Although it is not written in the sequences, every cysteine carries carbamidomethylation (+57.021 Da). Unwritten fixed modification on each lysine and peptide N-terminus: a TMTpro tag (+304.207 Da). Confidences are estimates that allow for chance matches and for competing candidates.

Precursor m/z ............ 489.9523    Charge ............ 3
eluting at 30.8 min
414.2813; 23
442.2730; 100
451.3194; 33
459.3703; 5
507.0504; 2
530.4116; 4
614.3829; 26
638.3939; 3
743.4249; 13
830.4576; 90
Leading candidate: HPVSEYK
Estimated probability: 99%
Mods: only the fixed ones; Elemental formula: C55[13C]14H108N12[15N]4O18; Precursor mass error: -1.9 ppm; Share of listed intensity explained: 97%; Cleavages seen: 5 of 6; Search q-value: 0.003; Residues the ladder does not order: P2-V3
Fragment annotation: 442.2730 (b1); 830.4576 (y4); 451.3194 (y1); 614.3829 (y2); 414.2813 (a1); 743.4249 (y3); 638.3939 (b3)

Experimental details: The analysed material came from Homo sapiens. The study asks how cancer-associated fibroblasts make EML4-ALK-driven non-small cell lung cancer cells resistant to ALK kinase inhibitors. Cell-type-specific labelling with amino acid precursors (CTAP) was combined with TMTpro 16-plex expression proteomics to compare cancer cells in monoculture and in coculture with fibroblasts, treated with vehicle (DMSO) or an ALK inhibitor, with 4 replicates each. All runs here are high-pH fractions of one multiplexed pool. Experimental condition: run type: fraction series; extract: whole proteome (no phospho-enrichment); tmt channels: vehicle (DMSO) or ALK inhibitor (AL1), monoculture or coculture with fibroblasts, 4 replicates each; fraction: 14. The digesting enzyme was trypsin. MS/MS acquired on Q Exactive.